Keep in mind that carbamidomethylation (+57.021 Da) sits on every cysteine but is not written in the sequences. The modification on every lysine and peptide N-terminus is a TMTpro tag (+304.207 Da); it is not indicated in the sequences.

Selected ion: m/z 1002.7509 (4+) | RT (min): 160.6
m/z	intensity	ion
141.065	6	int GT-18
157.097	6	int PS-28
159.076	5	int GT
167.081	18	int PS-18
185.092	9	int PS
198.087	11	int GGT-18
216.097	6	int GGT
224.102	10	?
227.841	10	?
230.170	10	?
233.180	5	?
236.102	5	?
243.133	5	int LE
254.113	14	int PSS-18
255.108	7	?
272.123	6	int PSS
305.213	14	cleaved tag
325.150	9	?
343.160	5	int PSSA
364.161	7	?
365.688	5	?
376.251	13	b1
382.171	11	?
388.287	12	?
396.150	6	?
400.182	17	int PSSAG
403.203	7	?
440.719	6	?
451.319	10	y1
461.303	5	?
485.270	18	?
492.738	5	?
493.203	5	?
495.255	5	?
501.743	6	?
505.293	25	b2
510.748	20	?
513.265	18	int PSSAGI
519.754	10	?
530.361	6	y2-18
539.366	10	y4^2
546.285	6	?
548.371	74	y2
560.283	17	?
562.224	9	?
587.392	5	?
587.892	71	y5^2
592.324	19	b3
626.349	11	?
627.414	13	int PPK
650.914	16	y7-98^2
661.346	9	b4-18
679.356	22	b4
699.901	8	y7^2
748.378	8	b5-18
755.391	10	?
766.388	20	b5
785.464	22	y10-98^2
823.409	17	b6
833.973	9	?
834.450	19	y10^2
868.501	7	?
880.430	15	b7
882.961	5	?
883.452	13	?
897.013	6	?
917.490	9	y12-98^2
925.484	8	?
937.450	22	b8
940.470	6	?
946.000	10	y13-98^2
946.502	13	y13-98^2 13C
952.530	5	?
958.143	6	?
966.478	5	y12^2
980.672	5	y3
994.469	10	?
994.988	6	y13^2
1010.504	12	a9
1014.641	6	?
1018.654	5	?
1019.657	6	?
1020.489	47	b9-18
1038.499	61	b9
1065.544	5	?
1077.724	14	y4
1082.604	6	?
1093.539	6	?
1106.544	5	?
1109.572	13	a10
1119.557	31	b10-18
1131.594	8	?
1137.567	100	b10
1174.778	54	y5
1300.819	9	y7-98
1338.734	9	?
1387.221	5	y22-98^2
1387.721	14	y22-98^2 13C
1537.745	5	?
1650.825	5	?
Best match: AESSSGGGTVPSSAGILEQGPS(ph)PGDGS(ph)PPKPK [0.99]
Formula: C147[13C]21H276N38[15N]6O63P2 | Explained intensity: 72% | Bond coverage: 19 of 31 | From protein: Rho GTPase-activating protein 17 (ARHGAP17, Q68EM7) | Taxon: Homo sapiens | Stretches of unproven order: P11-Q19, P21-S22, P23-D25, G26-S27

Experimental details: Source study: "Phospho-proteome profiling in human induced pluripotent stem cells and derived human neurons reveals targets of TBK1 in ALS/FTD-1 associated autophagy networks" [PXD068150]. Organism(s): Homo sapiens. The sample: method: TMTpro 18-plex, Orbitrap HCD MS2. Digestion enzyme: trypsin. Peptide fragmentation: HCD.